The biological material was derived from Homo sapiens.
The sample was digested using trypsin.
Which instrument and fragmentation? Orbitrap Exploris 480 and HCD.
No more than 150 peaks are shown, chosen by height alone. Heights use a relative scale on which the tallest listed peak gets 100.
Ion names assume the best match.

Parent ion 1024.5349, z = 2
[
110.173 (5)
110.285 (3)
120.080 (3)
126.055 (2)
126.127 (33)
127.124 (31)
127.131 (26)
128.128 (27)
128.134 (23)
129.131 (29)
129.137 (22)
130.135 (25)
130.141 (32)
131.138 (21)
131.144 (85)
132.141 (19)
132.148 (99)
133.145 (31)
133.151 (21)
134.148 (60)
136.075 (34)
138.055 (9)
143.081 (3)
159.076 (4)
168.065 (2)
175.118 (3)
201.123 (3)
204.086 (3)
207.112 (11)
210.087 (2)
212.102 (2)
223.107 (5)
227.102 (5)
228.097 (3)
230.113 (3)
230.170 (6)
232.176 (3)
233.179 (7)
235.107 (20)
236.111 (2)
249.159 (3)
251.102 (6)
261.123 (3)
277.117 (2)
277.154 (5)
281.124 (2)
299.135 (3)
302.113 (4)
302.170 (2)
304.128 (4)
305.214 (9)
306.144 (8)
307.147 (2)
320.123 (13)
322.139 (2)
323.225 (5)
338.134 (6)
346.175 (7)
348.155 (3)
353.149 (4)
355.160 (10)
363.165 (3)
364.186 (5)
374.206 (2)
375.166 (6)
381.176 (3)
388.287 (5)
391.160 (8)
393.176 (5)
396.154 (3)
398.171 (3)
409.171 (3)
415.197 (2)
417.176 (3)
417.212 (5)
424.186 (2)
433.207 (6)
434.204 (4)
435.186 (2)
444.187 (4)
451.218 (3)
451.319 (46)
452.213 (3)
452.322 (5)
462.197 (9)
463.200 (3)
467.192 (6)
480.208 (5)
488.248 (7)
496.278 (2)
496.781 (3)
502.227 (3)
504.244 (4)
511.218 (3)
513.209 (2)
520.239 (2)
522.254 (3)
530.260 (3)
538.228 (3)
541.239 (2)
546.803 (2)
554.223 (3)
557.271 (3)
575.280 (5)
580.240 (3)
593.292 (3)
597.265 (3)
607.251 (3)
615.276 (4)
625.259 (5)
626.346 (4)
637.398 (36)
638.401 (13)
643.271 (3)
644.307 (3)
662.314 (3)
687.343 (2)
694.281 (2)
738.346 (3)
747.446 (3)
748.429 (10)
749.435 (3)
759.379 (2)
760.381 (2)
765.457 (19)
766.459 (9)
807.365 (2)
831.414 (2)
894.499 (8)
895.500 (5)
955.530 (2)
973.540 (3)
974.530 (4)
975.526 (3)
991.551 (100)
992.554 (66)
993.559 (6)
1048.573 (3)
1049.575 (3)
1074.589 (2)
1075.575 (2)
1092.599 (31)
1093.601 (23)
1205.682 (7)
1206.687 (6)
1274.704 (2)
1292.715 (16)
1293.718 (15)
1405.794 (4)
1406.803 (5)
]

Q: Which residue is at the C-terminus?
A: K (lysine).

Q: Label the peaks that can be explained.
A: [(451.319, "y(1)"), (637.398, "y(2)"), (765.457, "y(3)"), (894.499, "y(4)"), (991.551, "y(5)"), (1092.599, "y(6)"), (1205.682, "y(7)"), (1292.715, "y(8)"), (1405.794, "y(9)"), (235.107, "b(2)"), (306.144, "b(3)"), (393.176, "b(4)"), (480.208, "b(5)"), (643.271, "b(6)"), (747.446, "y(3)-H2O"), (748.429, "y(3)-NH3"), (973.540, "y(5)-H2O"), (974.530, "y(5)-NH3"), (1074.589, "y(6)-H2O"), (1075.575, "y(6)-NH3"), (1274.704, "y(8)-H2O"), (375.166, "b(4)-H2O"), (462.197, "b(5)-H2O"), (625.259, "b(6)-H2O"), (738.346, "b(7)-H2O"), (207.112, "a(2)"), (452.213, "a(5)"), (615.276, "a(6)"), (143.081, "internal AA"), (159.076, "internal AS"), (201.123, "internal LS"), (212.102, "internal AAS-H2O"), (223.107, "internal SY-CO"), (227.102, "internal PE"), (230.113, "internal AAS"), (249.159, "internal YL-CO"), (251.102, "internal SY"), (277.154, "internal YL"), (302.170, "internal SLT"), (320.123, "internal SSY-H2O"), (338.134, "internal SSY"), (346.175, "internal SYL-H2O"), (355.160, "internal PEQ"), (364.186, "internal SYL"), (409.171, "internal ASSY"), (444.187, "internal EQW"), (451.218, "internal SSYL"), (541.239, "internal PEQW"), (136.075, "immonium Y"), (305.214, "intact tag"), (126.127, "reporter"), (127.124, "reporter"), (127.131, "reporter"), (128.128, "reporter"), (128.134, "reporter"), (129.131, "reporter"), (129.137, "reporter"), (130.135, "reporter"), (130.141, "reporter"), (131.138, "reporter"), (131.144, "reporter"), (132.141, "reporter"), (132.148, "reporter"), (133.145, "reporter"), (133.151, "reporter"), (134.148, "reporter"), (236.111, "b(2) 13C"), (307.147, "b(3) 13C"), (452.322, "y(1) 13C"), (463.200, "b(5)-H2O 13C"), (638.401, "y(2) 13C"), (749.435, "y(3)-NH3 13C"), (766.459, "y(3) 13C"), (895.500, "y(4) 13C"), (975.526, "y(5)-NH3 13C"), (992.554, "y(5) 13C"), (993.559, "y(5) 13C2"), (1093.601, "y(6) 13C"), (1206.687, "y(7) 13C"), (1293.718, "y(8) 13C"), (1406.803, "y(9) 13C")]

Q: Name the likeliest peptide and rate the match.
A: YAASSYLSLTPEQWK[TMTpro]
Conf.: 99%

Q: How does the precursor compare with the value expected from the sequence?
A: With a calculated m/z of 1024.5366, the error comes to -1.7 ppm.

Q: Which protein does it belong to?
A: Immunoglobulin lambda-1 light chain (P0DOX8), residues 176 to 190; the same sequence is also encoded elsewhere (other genes: 6).

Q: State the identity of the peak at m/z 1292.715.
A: The peak at m/z 1292.715 is the ion y(8), which here means the last 8 residues (SLTPEQWK), charge 1+.

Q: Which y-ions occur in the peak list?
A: y1, y2, y3, y4, y5, y6, y7, y8 and y9.